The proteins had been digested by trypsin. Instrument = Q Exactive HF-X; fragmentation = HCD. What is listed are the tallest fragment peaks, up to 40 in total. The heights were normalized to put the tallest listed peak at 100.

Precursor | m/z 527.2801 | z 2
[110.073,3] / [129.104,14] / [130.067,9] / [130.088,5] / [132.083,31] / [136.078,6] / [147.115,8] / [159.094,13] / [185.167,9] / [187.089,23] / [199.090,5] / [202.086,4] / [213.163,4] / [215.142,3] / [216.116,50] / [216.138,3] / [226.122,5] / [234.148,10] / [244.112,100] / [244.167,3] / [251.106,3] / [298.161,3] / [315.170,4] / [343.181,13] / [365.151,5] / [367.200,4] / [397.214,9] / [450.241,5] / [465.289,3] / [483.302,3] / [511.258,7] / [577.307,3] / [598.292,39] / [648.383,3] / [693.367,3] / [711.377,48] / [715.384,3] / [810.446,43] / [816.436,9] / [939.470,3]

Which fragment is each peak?
147.12 [y1] | 234.15 [y2] | 397.21 [y3] | 511.26 [y4] | 598.29 [y5] | 711.38 [y6] | 810.45 [y7] | 244.11 [b2] | 343.18 [b3] | 129.10 [y1-H2O] | 130.09 [y1-NH3] | 216.14 [y2-H2O] | 693.37 [y6-H2O] | 216.12 [a2] | 185.17 [int. VI-CO] | 202.09 [int. SN] | 213.16 [int. VI] | 251.11 [int. YS] | 315.17 [int. ISN] | 365.15 [int. SNY] | 136.08 [immonium Y] | 159.09 [immonium W]

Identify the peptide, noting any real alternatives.
GWVISNYSK, probability 0.99

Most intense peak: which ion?
The identity of the m/z 244.112 peak is b2: the first 2 residues (GW), charge 1+.

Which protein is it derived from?
Maltodextrin-binding protein (MX635_04035, A0AAW8R9B7, Carnobacterium divergens), residues 306 to 314; the same sequence is also encoded elsewhere (other genes: 1).

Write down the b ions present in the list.
b2 and b3.

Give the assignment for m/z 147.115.
Ion y1 is the peak at m/z 147.115: the last residue (K), charge 1+.